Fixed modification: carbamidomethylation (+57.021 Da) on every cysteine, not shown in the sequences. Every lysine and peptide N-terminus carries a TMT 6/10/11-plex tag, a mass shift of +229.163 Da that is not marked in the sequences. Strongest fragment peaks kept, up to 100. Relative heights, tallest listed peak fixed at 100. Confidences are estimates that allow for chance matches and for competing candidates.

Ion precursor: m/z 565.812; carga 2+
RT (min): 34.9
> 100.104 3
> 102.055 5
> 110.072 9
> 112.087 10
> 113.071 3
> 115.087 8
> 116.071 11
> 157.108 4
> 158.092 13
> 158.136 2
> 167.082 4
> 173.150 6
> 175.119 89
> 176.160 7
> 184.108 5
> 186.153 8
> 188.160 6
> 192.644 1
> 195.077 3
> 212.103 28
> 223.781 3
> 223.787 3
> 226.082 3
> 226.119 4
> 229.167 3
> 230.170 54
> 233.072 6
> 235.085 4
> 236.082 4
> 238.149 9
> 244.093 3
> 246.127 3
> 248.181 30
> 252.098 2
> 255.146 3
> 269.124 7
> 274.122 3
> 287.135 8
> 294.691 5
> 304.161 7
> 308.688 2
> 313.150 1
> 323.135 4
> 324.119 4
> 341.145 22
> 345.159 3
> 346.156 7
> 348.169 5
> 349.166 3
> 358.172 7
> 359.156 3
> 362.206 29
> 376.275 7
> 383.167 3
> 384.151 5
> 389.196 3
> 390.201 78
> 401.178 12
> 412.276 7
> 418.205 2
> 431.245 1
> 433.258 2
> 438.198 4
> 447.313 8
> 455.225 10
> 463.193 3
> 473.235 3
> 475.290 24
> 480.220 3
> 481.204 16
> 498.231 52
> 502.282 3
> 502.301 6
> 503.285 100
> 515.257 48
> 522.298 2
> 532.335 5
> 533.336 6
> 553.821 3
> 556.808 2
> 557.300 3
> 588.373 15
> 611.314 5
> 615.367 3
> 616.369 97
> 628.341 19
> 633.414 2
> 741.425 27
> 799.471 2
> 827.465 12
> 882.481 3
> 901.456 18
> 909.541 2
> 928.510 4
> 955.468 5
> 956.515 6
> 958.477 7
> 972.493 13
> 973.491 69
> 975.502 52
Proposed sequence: CIIPNER (near certain, 99%)
Explained intensity: 63%
Protein: Myosin-6 (Myh6, Q02566)
Position in protein: 674-680
Precursor neutral mass: 1129.609 Da
What each peak is: 175.119 y1, 304.161 y2, 418.205 y3, 515.257 y4, 628.341 y5, 741.425 y6, 390.201 b1, 503.285 b2, 616.369 b3, 827.465 b5, 956.515 b6, 157.108 y1-H2O, 158.092 y1-NH3, 287.135 y2-NH3, 401.178 y3-NH3, 498.231 y4-NH3, 611.314 y5-NH3, 362.206 a1, 475.290 a2, 588.373 a3, 799.471 a5, 928.510 a6, 556.808 precursor-H2O 2+, 557.300 precursor-NH3 2+, 184.108 int(PN-CO), 212.103 int(PN), 226.082 int(NE-H2O), 244.093 int(NE), 323.135 int(PNE-H2O), 341.145 int(PNE), 102.055 imm. E, 112.087 imm. R-NH3, 230.170 cleaved tag

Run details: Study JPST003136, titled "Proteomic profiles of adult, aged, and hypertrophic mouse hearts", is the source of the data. The sample was sourced from Mus musculus. Sample conditions: strain: C57BL/6J; material: heart left ventricle. Protease for the digest: trypsin. Note that the data were acquired on Q Exactive with HCD fragmentation.